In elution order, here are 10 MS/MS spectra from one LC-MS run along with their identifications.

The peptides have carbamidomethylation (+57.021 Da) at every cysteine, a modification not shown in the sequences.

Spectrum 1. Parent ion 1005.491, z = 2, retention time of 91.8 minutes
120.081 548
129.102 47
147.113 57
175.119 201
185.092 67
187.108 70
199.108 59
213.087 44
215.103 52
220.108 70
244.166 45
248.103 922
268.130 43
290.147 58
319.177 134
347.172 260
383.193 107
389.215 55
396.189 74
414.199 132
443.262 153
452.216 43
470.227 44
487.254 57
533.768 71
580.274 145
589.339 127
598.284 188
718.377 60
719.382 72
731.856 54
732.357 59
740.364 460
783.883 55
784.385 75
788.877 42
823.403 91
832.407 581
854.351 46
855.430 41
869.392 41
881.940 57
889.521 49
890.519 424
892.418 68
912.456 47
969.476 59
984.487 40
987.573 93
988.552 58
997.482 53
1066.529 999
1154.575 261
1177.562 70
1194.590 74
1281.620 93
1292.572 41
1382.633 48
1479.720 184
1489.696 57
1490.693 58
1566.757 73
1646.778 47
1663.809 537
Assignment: (+43.01)-GFVPSPTSQPGGHESLVDR [99%]
Source protein: Valine--tRNA ligase (VARS1, P26640)
Fragment assignments: 120.08 = F immonium; 175.12 = y1; 185.09 = int(PS); 187.11 = int(VD-CO); 199.11 = int(PT); 215.10 = int(VD); 220.11 = a2; 248.10 = b2; 290.15 = y2; 319.18 = a3; 347.17 = b3; 383.19 = int(PSPT); 389.22 = y3; 414.20 = int(PTSQ); 470.23 = int(PSPTS); 533.77 = y10^2; 598.28 = int(PSPTSQ); 718.38 = y6; 731.86 = y14-NH3^2; 732.36 = y14-NH3^2+i; 740.36 = y14^2; 783.88 = y15^2; 784.39 = y15^2+i; 823.40 = y16-H2O^2; 832.41 = y16^2; 855.43 = y7; 881.94 = y17^2; 912.46 = y8; 969.48 = y9; 1066.53 = y10; 1177.56 = y11-NH3; 1194.59 = y11; 1281.62 = y12; 1479.72 = y14; 1566.76 = y15; 1646.78 = y16-NH3; 1663.81 = y16

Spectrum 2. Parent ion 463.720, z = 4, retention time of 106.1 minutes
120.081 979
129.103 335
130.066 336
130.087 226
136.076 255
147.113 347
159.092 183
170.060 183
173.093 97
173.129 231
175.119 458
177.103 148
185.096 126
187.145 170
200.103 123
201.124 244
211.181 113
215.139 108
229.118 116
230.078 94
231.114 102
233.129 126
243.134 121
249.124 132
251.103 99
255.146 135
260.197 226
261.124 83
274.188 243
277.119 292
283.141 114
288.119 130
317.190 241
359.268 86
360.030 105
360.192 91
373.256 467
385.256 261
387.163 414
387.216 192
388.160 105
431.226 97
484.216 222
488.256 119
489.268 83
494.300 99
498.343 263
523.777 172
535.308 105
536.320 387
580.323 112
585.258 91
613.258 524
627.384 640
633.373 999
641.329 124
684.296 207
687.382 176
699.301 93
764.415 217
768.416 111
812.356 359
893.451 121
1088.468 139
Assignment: DRDPEAQFEMPYVVR [90%]
Source protein: Protein arginine N-methyltransferase 5 (PRMT5, O14744)
Fragment assignments: 120.08 = F immonium; 136.08 = Y immonium; 175.12 = y1; 200.10 = int(AQ); 233.13 = int(PY-CO); 249.12 = int(FE-CO); 261.12 = int(PY); 274.19 = y2; 277.12 = int(FE); 317.19 = y5^2; 360.19 = int(PYV); 373.26 = y3; 387.16 = b3; 484.22 = b4; 536.32 = y4; 613.26 = b5; 633.37 = y5; 684.30 = b6; 764.42 = y6; 812.36 = b7; 893.45 = y7; 1088.47 = b9

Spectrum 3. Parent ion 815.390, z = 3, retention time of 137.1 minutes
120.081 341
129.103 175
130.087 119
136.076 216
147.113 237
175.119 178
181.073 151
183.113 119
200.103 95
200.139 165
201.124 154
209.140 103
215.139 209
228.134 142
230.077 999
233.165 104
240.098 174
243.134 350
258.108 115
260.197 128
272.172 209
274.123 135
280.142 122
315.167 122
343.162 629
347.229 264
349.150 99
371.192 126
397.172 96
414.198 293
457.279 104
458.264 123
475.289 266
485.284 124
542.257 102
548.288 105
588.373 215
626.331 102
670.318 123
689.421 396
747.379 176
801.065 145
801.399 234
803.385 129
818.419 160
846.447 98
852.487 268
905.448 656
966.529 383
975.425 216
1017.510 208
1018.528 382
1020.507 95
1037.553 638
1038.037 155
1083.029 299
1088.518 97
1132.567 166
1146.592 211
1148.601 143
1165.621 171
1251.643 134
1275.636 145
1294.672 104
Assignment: DNLAQQSFNMEQANYTIQSLK picked at isotope +1 [90%]
Source protein: Charged multivesicular body protein 5 (CHMP5, Q9NZZ3)
Fragment assignments: 120.08 = F immonium; 129.10 = y1-H2O; 130.09 = y1-NH3; 136.08 = Y immonium; 147.11 = y1; 183.11 = int(SL-H2O); 200.10 = int(AQ); 200.14 = int(NL-CO); 201.12 = int(SL); 215.14 = int(TI); 228.13 = int(NL); 230.08 = b2; 240.10 = int(EQ-H2O); 258.11 = int(EQ); 260.20 = y2; 315.17 = a3; 343.16 = b3; 347.23 = y3; 349.15 = int(SFN); 397.17 = b4-NH3; 414.20 = b4; 457.28 = y4-H2O; 458.26 = y4-NH3; 475.29 = y4; 542.26 = b5; 588.37 = y5; 670.32 = b6; 689.42 = y6; 852.49 = y7; 966.53 = y8; 1148.60 = y10-NH3; 1165.62 = y10; 1294.67 = y11

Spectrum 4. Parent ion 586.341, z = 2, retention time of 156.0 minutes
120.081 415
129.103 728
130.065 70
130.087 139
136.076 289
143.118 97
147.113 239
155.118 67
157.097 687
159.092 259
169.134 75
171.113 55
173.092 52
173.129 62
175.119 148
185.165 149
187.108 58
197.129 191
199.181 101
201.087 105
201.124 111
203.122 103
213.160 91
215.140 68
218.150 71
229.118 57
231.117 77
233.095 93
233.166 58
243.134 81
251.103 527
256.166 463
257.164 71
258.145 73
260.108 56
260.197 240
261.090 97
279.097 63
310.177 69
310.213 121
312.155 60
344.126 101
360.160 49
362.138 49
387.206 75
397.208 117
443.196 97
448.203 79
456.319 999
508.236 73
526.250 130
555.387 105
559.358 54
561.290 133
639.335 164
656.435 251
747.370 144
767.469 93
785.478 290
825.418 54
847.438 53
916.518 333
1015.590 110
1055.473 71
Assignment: (+43.01)-IVMETVPVLK [99%]
Source protein: NF-kappa-B essential modulator (IKBKG, Q9Y6K9)
Fragment assignments: 129.10 = a1; 130.09 = y1-NH3; 147.11 = y1; 157.10 = b1; 169.13 = int(VP-CO); 173.13 = int(TV-CO); 185.17 = int(VL-CO); 197.13 = int(VP); 201.12 = int(TV); 203.12 = int(VM-CO); 213.16 = int(VL); 231.12 = int(VM); 233.10 = int(ME-CO); 256.17 = b2; 260.20 = y2; 261.09 = int(ME); 310.21 = int(PVL); 344.13 = int(MET-H2O); 360.16 = int(VME); 362.14 = int(MET); 387.21 = b3; 456.32 = y4; 555.39 = y5; 656.44 = y6; 767.47 = y7-H2O; 785.48 = y7; 916.52 = y8; 1015.59 = y9

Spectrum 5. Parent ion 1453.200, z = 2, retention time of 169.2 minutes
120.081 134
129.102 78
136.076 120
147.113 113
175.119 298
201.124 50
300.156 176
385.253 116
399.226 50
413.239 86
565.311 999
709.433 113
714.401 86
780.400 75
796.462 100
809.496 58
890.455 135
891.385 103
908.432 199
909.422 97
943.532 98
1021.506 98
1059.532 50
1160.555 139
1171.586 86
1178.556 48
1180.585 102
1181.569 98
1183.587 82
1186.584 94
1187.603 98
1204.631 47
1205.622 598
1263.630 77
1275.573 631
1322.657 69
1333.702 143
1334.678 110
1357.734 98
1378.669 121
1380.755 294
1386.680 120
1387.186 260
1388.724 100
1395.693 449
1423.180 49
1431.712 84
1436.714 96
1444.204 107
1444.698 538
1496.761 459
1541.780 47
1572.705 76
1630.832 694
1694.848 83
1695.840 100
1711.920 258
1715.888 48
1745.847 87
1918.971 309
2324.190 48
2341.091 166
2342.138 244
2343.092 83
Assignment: DQHDTFFLRDPAEALQLPMDYVQR [90%]
Source protein: Phenylalanine--tRNA ligase alpha subunit (FARSA, Q9Y285)
Fragment assignments: 120.08 = F immonium; 136.08 = Y immonium; 175.12 = y1; 565.31 = y4; 908.43 = y7; 1021.51 = y8; 1160.56 = b9; 1205.62 = y20^2; 1275.57 = b10; 1322.66 = y22-H2O^2; 1333.70 = y11; 1386.68 = y23-H2O^2; 1387.19 = y23-NH3^2; 1395.69 = y23^2; 1444.20 = precursor-H2O^2; 1444.70 = precursor-NH3^2; 1572.71 = b13; 1630.83 = y14; 1745.85 = y15; 2341.09 = b20

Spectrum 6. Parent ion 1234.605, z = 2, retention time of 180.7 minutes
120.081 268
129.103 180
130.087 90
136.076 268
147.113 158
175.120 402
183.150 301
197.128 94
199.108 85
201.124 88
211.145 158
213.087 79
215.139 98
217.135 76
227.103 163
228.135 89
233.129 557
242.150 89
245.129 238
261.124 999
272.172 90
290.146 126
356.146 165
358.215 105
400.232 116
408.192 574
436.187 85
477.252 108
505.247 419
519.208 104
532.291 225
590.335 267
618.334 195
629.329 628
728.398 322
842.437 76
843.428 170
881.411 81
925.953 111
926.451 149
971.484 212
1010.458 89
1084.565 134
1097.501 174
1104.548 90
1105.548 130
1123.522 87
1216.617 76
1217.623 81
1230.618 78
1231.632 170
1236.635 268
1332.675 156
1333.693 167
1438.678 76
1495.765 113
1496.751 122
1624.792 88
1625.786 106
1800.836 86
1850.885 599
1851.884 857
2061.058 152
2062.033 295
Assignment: PYFPIPEEYTFIQN(+0.98)VPLEDR [85%]; PYFPIPEEYTFIQ(+0.98)NVPLEDR [15%]
These differ only in where the modification sits.
Source protein: Heterogeneous nuclear ribonucleoprotein U (HNRNPU, Q00839)
Fragment assignments (first sequence): 120.08 = F immonium; 136.08 = Y immonium; 175.12 = y1; 183.15 = int(PI-CO); 197.13 = int(VP); 199.11 = int(PE-CO); 211.15 = int(PI); 217.14 = int(FP-CO); 227.10 = int(PE); 233.13 = a2; 242.15 = int(IQ); 245.13 = int(FP); 261.12 = b2; 290.15 = y2; 356.15 = int(PEE); 358.22 = int(FPI); 408.19 = b3; 477.25 = a4; 505.25 = b4; 519.21 = int(PEEY); 590.34 = a5; 618.33 = b5; 629.33 = y5; 728.40 = y6; 843.43 = y7; 925.95 = y15^2; 926.45 = y15^2+i; 971.48 = y8; 1084.57 = y9; 1104.55 = y18^2; 1231.63 = y10; 1332.68 = y11; 1495.77 = y12; 1624.79 = y13; 1625.79 = b13; 1850.89 = y15; 1851.88 = y15+i

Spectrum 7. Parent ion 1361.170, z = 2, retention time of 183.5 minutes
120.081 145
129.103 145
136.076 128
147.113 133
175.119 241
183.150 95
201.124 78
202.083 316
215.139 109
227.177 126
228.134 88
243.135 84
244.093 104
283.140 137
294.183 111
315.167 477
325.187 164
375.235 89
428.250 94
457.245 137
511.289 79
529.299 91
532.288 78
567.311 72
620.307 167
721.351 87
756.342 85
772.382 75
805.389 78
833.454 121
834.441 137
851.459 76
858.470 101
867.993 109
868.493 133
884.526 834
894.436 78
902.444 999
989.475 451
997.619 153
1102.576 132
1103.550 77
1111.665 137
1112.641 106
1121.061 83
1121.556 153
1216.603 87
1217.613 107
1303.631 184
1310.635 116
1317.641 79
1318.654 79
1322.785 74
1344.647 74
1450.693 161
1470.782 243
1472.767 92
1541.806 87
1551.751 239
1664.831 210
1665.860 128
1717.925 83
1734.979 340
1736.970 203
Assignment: SNLLTQDN(+0.98)GILTFSNLSPGQYYFK [95%]
Fragment assignments: 120.08 = F immonium; 129.10 = y1-H2O; 136.08 = Y immonium; 147.11 = y1; 201.12 = int(LS); 202.08 = b2; 215.14 = int(LT); 227.18 = int(LL); 228.13 = int(NL); 244.09 = int(QD); 283.14 = int(PGQ); 294.18 = y2; 315.17 = b3; 428.25 = b4; 457.25 = y3; 511.29 = b5-H2O; 529.30 = b5; 620.31 = y4; 772.38 = b7; 805.39 = y6; 902.44 = y7; 989.48 = y8; 1216.60 = y10; 1217.61 = y10+i; 1303.63 = y11; 1450.69 = y12; 1551.75 = y13; 1664.83 = y14

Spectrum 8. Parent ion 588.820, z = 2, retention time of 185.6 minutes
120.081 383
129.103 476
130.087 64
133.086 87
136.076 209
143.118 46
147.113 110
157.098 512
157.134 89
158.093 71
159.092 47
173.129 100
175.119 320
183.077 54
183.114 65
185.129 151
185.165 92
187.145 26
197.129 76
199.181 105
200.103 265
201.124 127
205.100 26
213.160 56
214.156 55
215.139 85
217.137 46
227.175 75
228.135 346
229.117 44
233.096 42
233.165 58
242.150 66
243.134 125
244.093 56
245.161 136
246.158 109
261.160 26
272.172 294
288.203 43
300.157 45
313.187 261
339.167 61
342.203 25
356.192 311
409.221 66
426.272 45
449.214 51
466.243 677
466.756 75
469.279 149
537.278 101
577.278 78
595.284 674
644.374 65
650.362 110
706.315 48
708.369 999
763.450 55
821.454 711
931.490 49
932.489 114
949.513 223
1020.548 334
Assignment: (+43.01)-LAQLLEGYAR [99%]
Source protein: Ubiquitin carboxyl-terminal hydrolase 19 (USP19, O94966)
Fragment assignments: 129.10 = a1; 136.08 = Y immonium; 157.10 = b1; 158.09 = y1-NH3; 175.12 = y1; 199.18 = int(LL-CO); 200.10 = int(AQ); 214.16 = int(QL-CO); 215.14 = int(LE-CO); 227.18 = int(LL); 228.14 = b2; 242.15 = int(QL); 243.13 = int(LE); 246.16 = y2; 300.16 = int(LEG); 313.19 = int(AQL); 339.17 = b3-NH3; 356.19 = b3; 409.22 = y3; 426.27 = int(AQLL); 449.21 = y4-NH3; 466.24 = y4; 469.28 = b4; 577.28 = y5-H2O; 595.28 = y5; 708.37 = y6; 821.45 = y7; 931.49 = b8; 932.49 = y8-NH3; 949.51 = y8; 1020.55 = y9

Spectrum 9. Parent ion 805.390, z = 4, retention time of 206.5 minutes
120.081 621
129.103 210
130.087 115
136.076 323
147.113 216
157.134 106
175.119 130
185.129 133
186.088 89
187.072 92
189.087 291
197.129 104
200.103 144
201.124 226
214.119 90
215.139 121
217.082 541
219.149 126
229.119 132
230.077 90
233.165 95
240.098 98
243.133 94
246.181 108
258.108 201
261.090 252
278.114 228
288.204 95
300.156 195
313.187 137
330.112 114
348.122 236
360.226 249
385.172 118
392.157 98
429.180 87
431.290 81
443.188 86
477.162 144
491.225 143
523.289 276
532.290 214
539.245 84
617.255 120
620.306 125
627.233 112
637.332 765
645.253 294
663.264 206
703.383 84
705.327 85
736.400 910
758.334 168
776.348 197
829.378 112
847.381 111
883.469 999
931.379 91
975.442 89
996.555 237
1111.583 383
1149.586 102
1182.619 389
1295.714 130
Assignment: SEMESVLAQLDNYGQQELADLFVNYNVK picked at isotope +1 [90%]
Source protein: Glycine--tRNA ligase (GARS1, P41250)
Fragment assignments: 120.08 = F immonium; 129.10 = y1-H2O; 130.09 = y1-NH3; 136.08 = Y immonium; 147.11 = y1; 157.13 = int(LA-CO); 185.13 = int(LA); 186.09 = int(GQ); 187.07 = int(AD); 189.09 = a2; 200.10 = int(AQ); 201.12 = int(LD-CO); 214.12 = int(VN); 215.14 = int(EL-CO); 217.08 = b2; 229.12 = int(LD); 230.08 = int(DN); 240.10 = int(QE-H2O); 243.13 = int(EL); 246.18 = y2; 258.11 = int(QE); 261.09 = int(EM); 278.11 = int(NY); 300.16 = int(LAD); 313.19 = int(LAQ); 330.11 = b3-H2O; 348.12 = b3; 360.23 = y3; 392.16 = int(NYN); 443.19 = int(GQQE); 477.16 = b4; 491.23 = int(VNYN); 523.29 = y4; 620.31 = y5-NH3; 637.33 = y5; 645.25 = b6-H2O; 663.26 = b6; 736.40 = y6; 758.33 = b7-H2O; 776.35 = b7; 829.38 = b8-H2O; 847.38 = b8; 883.47 = y7; 975.44 = b9; 996.56 = y8; 1111.58 = y9; 1182.62 = y10; 1295.71 = y11

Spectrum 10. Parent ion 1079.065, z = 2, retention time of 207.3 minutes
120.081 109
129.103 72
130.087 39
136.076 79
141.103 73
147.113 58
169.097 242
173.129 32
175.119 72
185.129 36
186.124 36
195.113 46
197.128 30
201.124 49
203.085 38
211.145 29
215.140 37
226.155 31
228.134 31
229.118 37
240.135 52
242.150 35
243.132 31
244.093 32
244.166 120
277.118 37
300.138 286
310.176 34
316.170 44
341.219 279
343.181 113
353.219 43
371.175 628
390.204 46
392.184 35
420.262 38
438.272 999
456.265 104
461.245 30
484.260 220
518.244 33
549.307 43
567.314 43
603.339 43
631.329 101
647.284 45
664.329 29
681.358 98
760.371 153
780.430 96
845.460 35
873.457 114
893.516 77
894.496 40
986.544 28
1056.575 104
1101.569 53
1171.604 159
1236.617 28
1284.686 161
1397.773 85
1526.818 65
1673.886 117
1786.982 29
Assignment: PAMAIFELLDYIVNEPPPK [99%]
Source protein: Dual specificity mitogen-activated protein kinase kinase 2 (MAP2K2, P36507)
Fragment assignments: 120.08 = F immonium; 129.10 = y1-H2O; 130.09 = y1-NH3; 136.08 = Y immonium; 141.10 = a2; 147.11 = y1; 169.10 = b2; 185.13 = int(AI); 195.11 = int(PP); 201.12 = int(LD-CO); 203.09 = int(AM); 215.14 = int(EL-CO); 226.16 = y2-H2O; 229.12 = int(LD); 243.13 = int(EL); 244.09 = int(NE); 244.17 = y2; 277.12 = int(FE); 300.14 = b3; 316.17 = int(MAI); 341.22 = y3; 343.18 = a4; 371.18 = b4; 390.20 = int(IFE); 392.18 = int(LDY); 420.26 = y4-H2O; 438.27 = y4; 456.27 = a5; 484.26 = b5; 549.31 = y5-H2O; 567.31 = y5; 631.33 = b6; 664.33 = y6-NH3; 681.36 = y6; 760.37 = b7; 780.43 = y7; 845.46 = a8; 873.46 = b8; 893.52 = y8; 986.54 = b9; 1056.58 = y9; 1101.57 = b10; 1171.60 = y10; 1284.69 = y11; 1397.77 = y12; 1526.82 = y13; 1673.89 = y14; 1786.98 = y15

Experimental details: The sample was obtained from Homo sapiens. Recorded for this sample: run type: fraction series; strain: HEK293; material: cells; dose: 250 µg peptide; fraction: 02. Digestion was done with trypsin. Fragmentation was done with HCD.